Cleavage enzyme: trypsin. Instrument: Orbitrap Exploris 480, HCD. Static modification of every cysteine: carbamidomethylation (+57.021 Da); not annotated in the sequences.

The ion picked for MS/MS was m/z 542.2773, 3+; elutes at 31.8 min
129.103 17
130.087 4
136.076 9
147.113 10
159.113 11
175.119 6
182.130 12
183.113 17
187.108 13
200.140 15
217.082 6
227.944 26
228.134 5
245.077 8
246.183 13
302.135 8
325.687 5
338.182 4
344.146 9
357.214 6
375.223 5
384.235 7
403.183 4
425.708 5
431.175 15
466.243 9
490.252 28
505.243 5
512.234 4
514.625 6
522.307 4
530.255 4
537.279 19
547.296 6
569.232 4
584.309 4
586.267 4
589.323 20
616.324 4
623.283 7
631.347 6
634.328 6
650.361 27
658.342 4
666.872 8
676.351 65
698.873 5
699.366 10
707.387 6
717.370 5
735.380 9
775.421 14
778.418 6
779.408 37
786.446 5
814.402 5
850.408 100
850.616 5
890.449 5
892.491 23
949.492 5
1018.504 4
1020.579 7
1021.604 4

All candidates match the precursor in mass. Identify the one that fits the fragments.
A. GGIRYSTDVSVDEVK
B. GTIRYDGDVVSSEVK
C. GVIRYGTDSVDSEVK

Best fit: A
Count the b and y ions that match: 15 for A, 3 for B and 5 for C.

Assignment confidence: very strong, 99%
Peaks accounted for: y1-H2O at 129.103, y1-NH3 at 130.087, Y immonium at 136.076, y1 at 147.113, internal VS-CO at 159.113, internal VS at 187.108, a3 at 200.140, internal TD at 217.082, b3 at 228.134, internal DE at 245.077, y2 at 246.183, internal DVS at 302.135, internal VDE at 344.146, y3-H2O at 357.214, y3 at 375.223, b4 at 384.235, internal STDV at 403.183, b8(2+) at 425.708, internal SVDE at 431.175, y4 at 490.252, b5 at 547.296, y5 at 589.323, b6-H2O at 616.324, b6 at 634.328, y6-H2O at 658.342, y6 at 676.351, a7 at 707.387, b7-H2O at 717.370, b7 at 735.380, y7 at 775.421, b8 at 850.408, y8 at 890.449, b10-H2O at 1018.504